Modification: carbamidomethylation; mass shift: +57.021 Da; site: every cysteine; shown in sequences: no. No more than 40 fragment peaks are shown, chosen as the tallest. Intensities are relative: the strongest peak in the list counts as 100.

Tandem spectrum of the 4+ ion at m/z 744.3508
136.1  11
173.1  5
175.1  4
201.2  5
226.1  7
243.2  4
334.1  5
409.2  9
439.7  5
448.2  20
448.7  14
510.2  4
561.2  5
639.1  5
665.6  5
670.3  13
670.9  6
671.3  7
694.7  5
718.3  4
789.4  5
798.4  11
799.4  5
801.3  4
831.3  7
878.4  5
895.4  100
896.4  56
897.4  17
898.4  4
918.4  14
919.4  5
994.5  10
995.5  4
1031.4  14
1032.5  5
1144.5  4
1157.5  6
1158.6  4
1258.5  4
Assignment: VTCGNKEEILENNQSTYVPQCTPHR - firm
Mods: only the fixed ones | Elemental formula: C123H196N38O44S2 | Monoisotopic mass: 2973.3709 Da | Matched intensity: 76% | Backbone bonds with an ion: 14 of 24 | Organism: Trichodesmium erythraeum | Neutral mass: 2973.374 Da
What each peak is: 136.1 (imm(Y)), 173.1 (a2), 175.1 (y1), 201.2 (b2), 409.2 (y3), 448.2 (y7++), 510.2 (y4), 670.3 (y5), 789.4 (b7), 798.4 (y6), 799.4 (y6 iso1), 878.4 (y7-NH3), 895.4 (y7), 896.4 (y7 iso1), 918.4 (b8), 919.4 (b8 iso1), 994.5 (y8), 995.5 (y8 iso1), 1031.4 (b9), 1032.5 (b9 iso1), 1144.5 (b10), 1157.5 (y9), 1158.6 (y9 iso1), 1258.5 (y10)

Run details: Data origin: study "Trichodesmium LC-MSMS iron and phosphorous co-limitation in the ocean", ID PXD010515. The sample is from Trichodesmium erythraeum IMS101. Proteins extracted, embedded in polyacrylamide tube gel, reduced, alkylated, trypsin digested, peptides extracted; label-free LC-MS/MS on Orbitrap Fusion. Recorded for this sample: strain: IMS101. Enzyme used for proteolysis: trypsin. Acquisition was done on Orbitrap Fusion. Fragment tolerance: 0.5 m/z.